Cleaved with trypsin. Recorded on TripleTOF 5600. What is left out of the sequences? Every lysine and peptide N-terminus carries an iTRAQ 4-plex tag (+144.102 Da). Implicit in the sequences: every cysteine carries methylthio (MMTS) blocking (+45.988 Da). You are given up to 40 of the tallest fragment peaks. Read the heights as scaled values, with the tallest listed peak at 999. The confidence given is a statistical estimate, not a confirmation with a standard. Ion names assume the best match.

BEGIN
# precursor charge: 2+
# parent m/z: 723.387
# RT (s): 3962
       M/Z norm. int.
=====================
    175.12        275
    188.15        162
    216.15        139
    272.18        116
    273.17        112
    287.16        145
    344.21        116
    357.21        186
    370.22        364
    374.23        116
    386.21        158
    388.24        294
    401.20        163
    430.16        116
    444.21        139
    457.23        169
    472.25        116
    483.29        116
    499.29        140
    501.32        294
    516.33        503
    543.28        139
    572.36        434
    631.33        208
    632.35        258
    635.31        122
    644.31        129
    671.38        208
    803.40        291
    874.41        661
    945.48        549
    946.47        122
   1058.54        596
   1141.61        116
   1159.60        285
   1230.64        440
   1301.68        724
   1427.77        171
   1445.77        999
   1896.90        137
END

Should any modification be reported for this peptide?
None to report.

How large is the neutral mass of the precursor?
The calculation (m/z − 1.00728) × 2 returns 1444.759 Da.

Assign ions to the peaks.
175.12 [y1 +R], 631.33 [y5], 803.40 [y7 +GD], 874.41 [y8 +A], 945.48 [y9 +A], 1058.54 [y10 +L], 1159.60 [y11 +T], 1230.64 [y12 +A], 216.15 [b1 +A], 501.32 [b4 +ATL], 572.36 [b5 +A], 386.21 [y3-NH3], 499.29 [y4-NH3], 1141.61 [y11-H2O], 370.22 [b3-H2O], 188.15 [a1]

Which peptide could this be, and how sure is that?
1) AATLAAGDDIVER (confidence 99%)

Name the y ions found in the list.
y1, y5, y7, y8, y9, y10, y11 and y12.

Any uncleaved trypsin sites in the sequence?
None were missed.

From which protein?
Type I restriction enzyme endonuclease subunit (DN052_10275, A0A2W1K2N1), residues 772 to 784.